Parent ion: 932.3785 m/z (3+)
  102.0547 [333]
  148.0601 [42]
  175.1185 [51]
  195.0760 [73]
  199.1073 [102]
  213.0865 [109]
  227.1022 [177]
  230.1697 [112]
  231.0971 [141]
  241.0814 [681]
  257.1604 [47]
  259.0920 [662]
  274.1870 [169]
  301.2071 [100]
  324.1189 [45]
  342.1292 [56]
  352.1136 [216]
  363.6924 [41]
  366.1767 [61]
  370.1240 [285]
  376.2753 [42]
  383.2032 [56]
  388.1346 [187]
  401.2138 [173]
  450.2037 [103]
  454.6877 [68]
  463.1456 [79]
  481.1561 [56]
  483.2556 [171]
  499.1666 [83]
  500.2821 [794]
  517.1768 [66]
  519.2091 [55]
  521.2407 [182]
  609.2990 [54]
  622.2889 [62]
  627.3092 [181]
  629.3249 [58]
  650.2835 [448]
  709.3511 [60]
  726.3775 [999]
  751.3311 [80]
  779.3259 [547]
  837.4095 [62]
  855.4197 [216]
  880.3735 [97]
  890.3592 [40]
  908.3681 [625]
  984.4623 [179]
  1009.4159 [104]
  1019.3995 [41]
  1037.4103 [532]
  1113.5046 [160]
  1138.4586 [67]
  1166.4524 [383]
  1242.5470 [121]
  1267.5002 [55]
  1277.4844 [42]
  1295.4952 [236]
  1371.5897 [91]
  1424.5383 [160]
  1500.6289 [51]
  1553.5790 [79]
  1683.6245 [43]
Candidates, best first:
- [+229.1629]-AC[+45.9877]AEEEEEEEEEEEEPEPERV, probability 0.99
PTMs: a TMT 6/10/11-plex tag on the N-terminus and methylthio (MMTS) blocking on C2; Error: -0.8 ppm; Matched intensity: 88%; Cleavages seen: 18 of 20; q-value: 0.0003; Source protein: Methyl-CpG-binding domain protein 3 (Mbd3, Q9Z2D8); Location: 265-285; Organism: Mus musculus; Measured neutral mass: 2794.114 Da; Order taken from the database: P18-E19, R20-V21
Ion assignments: 726.3775 [y6], 500.2821 [y4], 241.0814 [int EE-H2O], 259.0920 [int EE], 908.3681 [b6], 779.3259 [b5], 1037.4103 [b7], 650.2835 [b4], 1166.4524 [b8], 102.0547 [immonium E], 370.1240 [int EEE-H2O], 1295.4952 [b9], 855.4197 [y7], 388.1346 [int EEE], 521.2407 [b3], 984.4623 [y8], 227.1022 [int EP], 483.2556 [y4-NH3], 274.1870 [y2], 1113.5046 [y9], 1424.5383 [b10], 231.0971 [int EE-CO], 1242.5470 [y10], 230.1697 [intact tag], 1009.4159 [a7], 450.2037 [b2], 199.1073 [int EP-CO], 301.2071 [b1], 880.3735 [a6], 1371.5897 [y11], 751.3311 [a5], 1553.5790 [b11], 1138.4586 [a8], 517.1768 [int EEEE], 837.4095 [y7-H2O], 622.2889 [a4], 709.3511 [y6-NH3], 629.3249 [y5], 383.2032 [int PER], 1267.5002 [a9], 609.2990 [int PEPER], 1500.6289 [y12], 257.1604 [y2-NH3], 1277.4844 [b9-H2O], 1019.3995 [b7-H2O], 363.6924 [y6²⁺], 890.3592 [b6-H2O]

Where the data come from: The sample material stems from Mus musculus. Sample conditions: strain: C57BL/6J; material: quadriceps muscle; extract: TiO2 phosphopeptide enrichment (acetyl-lysine flow-through); sex: female; mixed groups: young, aged, aged + Corylin, pooled reference. The proteins were cleaved with trypsin. Instrument used: Orbitrap Fusion Lumos.